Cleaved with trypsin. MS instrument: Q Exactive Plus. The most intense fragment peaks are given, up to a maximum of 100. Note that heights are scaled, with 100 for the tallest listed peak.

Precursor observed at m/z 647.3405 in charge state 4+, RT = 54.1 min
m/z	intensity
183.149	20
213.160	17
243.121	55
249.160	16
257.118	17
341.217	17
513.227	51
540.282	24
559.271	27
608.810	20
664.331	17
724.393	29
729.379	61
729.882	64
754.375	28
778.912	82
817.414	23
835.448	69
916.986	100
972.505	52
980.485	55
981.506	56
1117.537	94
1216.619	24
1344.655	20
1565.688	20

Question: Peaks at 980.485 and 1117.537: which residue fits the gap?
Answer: The spacing comes out at 137.052. That corresponds to histidine (H), residue mass 137.059.

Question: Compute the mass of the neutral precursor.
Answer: 2585.333 Da, the result of (m/z minus 1.00728) times 4.

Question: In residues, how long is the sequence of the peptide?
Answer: Length: 23 residues.

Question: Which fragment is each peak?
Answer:
817.414 → y7
980.485 → y8 +Y
1117.537 → y9 +H
559.271 → y9²⁺
1216.619 → y10 +V
608.810 → y10²⁺
1344.655 → y11 +Q
729.379 → y12²⁺ +L
778.912 → y13²⁺ +V
835.448 → y14²⁺ +L
916.986 → y15²⁺ +Y
724.393 → y18³⁺ +PIQ
513.227 → b6
754.375 → b8 +IQ
664.331 → y11-NH3²⁺
972.505 → y16-NH3²⁺
213.160 → internal LV
341.217 → internal VLQ
729.882 → y12²⁺ M+1

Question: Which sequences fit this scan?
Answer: VGGDSPIQYLVLQVHYAHIDSFK
Match probability: 99%

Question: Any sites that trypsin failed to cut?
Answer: None present.

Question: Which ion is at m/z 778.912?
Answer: The ion at m/z 778.912 is y13²⁺, corresponding to the last 13 residues (VLQVHYAHIDSFK), charge 2+.